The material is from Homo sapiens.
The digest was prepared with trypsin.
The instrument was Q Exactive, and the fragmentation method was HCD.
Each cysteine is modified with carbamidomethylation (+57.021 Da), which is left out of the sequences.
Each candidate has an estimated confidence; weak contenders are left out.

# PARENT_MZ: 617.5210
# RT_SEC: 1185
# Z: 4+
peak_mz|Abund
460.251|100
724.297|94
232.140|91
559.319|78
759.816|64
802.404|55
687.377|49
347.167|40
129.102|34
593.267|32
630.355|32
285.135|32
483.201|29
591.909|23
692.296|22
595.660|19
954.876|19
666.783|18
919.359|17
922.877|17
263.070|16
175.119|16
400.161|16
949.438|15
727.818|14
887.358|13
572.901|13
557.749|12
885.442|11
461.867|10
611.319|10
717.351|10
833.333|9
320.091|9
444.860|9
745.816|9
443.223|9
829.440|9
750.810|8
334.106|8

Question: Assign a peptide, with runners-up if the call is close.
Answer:
1) FHDKRDAEDAM[+15.9949]DAM[+15.9949]DGAVLDGR, high

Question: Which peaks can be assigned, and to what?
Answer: y1 at 175.119, y2 at 232.140, y3 at 347.167, y4 at 460.251, y5 at 559.319, y6 at 630.355, y7 at 687.377, y8 at 802.404, y9 at 949.438, b2 at 285.135, b3 at 400.161, b9++ at 557.749, b10++ at 593.267, b11++ at 666.783, b11+++ at 444.860, b12++ at 724.297, b12+++ at 483.201, b13++ at 759.816, b14++ at 833.333, b16++ at 919.359, b17++ at 954.876, y4-NH3 at 443.223, y9-CH4SO at 885.442, b13-H2O++ at 750.810, int M[+15.9949]D at 263.070, int M[+15.9949]DG at 320.091, int DAM[+15.9949] at 334.106

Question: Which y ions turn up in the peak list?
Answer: y1, y2, y3, y4, y5, y6, y7, y8 and y9.